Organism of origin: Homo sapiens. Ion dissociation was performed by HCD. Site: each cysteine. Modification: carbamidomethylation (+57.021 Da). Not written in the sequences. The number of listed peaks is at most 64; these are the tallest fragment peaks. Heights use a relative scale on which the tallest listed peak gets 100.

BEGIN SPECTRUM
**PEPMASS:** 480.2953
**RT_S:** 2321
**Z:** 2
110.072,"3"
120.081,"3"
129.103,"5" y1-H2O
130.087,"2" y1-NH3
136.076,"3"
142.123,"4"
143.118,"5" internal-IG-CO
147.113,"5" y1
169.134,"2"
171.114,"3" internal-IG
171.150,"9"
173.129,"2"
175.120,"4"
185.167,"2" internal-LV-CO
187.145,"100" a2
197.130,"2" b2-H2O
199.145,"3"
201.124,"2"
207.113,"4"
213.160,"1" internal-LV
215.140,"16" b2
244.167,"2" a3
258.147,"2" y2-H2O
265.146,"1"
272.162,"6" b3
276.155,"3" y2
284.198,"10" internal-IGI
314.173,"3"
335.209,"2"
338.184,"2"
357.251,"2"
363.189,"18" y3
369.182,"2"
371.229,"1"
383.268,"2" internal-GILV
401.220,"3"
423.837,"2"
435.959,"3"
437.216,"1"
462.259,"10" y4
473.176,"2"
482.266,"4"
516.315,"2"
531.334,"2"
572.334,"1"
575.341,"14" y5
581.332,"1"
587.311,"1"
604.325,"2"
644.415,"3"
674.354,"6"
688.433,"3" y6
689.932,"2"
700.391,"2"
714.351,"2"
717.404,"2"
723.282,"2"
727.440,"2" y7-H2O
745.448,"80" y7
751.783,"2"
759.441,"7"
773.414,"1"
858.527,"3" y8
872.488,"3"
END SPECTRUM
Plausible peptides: {"TIGILVSEK": "99%"}
Formula: C43H78N10O14
Calculated mass: 958.5699 Da
Error: +6.4 ppm
Bonds covered: 8 of 8
Measured neutral mass: 958.576 Da
Stretches of unproven order: none